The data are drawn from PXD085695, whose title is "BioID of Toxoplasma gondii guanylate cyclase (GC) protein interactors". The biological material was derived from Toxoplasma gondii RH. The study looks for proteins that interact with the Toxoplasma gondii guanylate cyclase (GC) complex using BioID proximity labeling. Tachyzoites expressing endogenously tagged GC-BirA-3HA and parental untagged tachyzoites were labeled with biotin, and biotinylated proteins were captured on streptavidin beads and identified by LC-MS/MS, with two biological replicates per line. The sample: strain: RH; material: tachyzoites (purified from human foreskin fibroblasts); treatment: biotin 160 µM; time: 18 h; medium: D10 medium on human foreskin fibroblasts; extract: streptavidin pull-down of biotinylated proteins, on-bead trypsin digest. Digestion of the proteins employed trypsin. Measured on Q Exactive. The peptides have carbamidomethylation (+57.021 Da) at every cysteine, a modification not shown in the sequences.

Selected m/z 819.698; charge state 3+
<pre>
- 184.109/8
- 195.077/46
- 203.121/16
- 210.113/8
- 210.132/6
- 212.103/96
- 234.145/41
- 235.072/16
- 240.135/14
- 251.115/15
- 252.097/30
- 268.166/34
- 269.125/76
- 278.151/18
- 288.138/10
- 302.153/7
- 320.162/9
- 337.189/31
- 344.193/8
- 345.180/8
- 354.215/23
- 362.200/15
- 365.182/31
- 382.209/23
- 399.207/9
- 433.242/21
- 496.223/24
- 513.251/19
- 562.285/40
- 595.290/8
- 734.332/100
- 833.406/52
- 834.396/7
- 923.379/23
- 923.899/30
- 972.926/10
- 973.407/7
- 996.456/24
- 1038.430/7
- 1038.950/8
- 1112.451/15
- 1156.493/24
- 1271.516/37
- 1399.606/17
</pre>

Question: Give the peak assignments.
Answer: 234.145 (y2); 362.200 (y3); 433.242 (y4); 562.285 (y5); 734.332 (y7); 833.406 (y8); 996.456 (y9); 1156.493 (y10); 1271.516 (y11); 1399.606 (y12); 923.379 (y16++); 972.926 (y17++); 1038.430 (y18++); 212.103 (b2); 269.125 (b3); 382.209 (b4); 513.251 (b5); 1112.451 (b20++); 344.193 (y3-H2O); 345.180 (y3-NH3); 195.077 (b2-NH3); 251.115 (b3-H2O); 252.097 (b3-NH3); 365.182 (b4-NH3); 496.223 (b5-NH3); 595.290 (b6-NH3); 184.109 (a2); 354.215 (a4); 268.166 (int. PGI); 288.138 (int. MVG); 302.153 (int. GIM); 320.162 (int. YVG); 399.207 (int. PGIM)

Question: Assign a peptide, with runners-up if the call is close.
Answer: NPGIMVGMEEKDCYVGDEAQSK (prob. 0.99)

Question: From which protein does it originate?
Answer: Actin (ACT1, P53476), residues 41 to 62.

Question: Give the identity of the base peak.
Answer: Peak m/z 734.332 -> y7: the last 7 residues (GDEAQSK), charge 1+.

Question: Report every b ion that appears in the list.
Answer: b2, b3, b4, b5 and b20.

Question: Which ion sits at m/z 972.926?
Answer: Ion y17++ is the peak at m/z 972.926: the last 17 residues (VGMEEKDCYVGDEAQSK), charge 2+.